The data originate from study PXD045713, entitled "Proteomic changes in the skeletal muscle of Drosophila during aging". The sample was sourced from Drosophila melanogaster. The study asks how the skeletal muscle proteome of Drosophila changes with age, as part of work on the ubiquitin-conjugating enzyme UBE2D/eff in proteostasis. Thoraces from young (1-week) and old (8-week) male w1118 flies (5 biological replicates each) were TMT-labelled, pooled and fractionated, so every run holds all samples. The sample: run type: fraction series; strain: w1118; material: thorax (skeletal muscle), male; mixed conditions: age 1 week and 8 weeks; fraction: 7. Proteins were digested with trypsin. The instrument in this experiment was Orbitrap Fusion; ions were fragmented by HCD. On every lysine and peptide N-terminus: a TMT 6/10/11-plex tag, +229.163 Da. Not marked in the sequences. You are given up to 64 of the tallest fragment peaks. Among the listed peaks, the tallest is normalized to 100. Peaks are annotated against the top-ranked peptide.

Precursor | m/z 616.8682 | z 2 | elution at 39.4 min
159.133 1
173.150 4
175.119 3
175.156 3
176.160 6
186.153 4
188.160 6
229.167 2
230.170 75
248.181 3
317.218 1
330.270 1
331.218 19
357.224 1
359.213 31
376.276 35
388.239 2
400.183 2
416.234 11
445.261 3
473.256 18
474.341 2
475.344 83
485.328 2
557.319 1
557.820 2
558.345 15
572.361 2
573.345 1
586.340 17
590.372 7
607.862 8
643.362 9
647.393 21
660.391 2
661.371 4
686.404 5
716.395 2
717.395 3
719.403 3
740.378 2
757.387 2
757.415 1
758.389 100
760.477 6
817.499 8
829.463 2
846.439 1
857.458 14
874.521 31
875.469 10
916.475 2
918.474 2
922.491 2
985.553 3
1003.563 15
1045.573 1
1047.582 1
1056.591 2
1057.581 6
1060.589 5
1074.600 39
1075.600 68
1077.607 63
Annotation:
  230.170 intact tag
  331.218 a1
  359.213 b1
  376.276 y1
  388.239 a2
  416.234 b2
  445.261 a3
  473.256 b3
  475.344 y2
  558.345 a4
  572.361 y3-H2O
  573.345 y3-NH3
  586.340 b4
  590.372 y3
  607.862 p-H2O^2
  643.362 b5
  647.393 y4
  740.378 b6-H2O
  758.389 b6
  760.477 y5
  817.499 y6
  829.463 a7
  857.458 b7
  874.521 y7
Putative peptide: EGGLGDVK
Assignment confidence: 99%
Modified residues: only the fixed ones; Monoisotopic mass: 1231.7178 Da; Share of listed intensity explained: 65%; Protein match: thioredoxin-dependent peroxiredoxin (Prx4, Q9V3Q4); Location: 137-144; Protein's organism: Drosophila melanogaster; Observed mass: 1231.722 Da; Order not shown by the fragments: none